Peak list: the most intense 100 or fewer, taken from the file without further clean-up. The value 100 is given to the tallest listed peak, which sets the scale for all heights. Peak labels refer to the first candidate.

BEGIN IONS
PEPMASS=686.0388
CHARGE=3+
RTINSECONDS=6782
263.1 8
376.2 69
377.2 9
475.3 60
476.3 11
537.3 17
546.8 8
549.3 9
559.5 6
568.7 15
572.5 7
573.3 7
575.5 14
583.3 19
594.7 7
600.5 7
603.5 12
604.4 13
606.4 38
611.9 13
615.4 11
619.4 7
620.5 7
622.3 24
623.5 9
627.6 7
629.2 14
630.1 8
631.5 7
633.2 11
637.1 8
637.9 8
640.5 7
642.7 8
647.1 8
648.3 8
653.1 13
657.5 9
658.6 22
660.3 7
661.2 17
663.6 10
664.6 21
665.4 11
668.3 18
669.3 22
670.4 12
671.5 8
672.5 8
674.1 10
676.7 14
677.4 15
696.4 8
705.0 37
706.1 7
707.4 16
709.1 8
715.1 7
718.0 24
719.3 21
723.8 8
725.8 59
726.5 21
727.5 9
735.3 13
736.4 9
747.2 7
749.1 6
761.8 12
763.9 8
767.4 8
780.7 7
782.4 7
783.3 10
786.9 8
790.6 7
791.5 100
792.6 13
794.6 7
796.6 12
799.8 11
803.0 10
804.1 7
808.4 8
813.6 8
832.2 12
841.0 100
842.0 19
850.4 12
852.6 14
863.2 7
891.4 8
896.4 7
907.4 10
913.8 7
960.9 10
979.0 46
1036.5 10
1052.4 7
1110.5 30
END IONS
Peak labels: 376.2 [y1+], 475.3 [y2+], 606.4 [y3+], 719.3 [y4+], 891.4 [y6+], 549.3 [b3+], 735.3 [b5+], 1052.4 [b8+], 583.3 [b9++], 611.9 [b10++], 669.3 [b11++], 725.8 [b12++], 791.5 [b13++], 841.0 [b14++], 782.4 [b13-H2O++], 377.2 [y1+ iso1], 476.3 [y2+ iso1]
Sequence: (+229.16)-TAM(+15.99)SVMADLGDLMVK(+229.16) (80%); or (+229.16)-TAMSVMADLGDLM(+15.99)VK(+229.16) (10%)
Too few site-determining ions to place the modification firmly.
From protein: 1-acyl-sn-glycerol-3-phosphate acyltransferase beta (Agpat2, Q8K3K7)
Residues: 148-162
Taxon: Mus musculus
Neutral mass: 2055.095 Da

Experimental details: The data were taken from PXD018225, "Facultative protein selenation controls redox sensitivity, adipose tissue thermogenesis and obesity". The sample is from Mus musculus. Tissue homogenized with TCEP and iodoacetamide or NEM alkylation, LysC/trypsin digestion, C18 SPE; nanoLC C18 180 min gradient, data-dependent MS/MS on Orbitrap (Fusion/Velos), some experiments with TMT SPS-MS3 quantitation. Proteolysis was carried out with trypsin. Instrument used: LTQ Orbitrap Velos. Fragmentation used: CID. The fragment scans are low resolution (about ±0.5 m/z).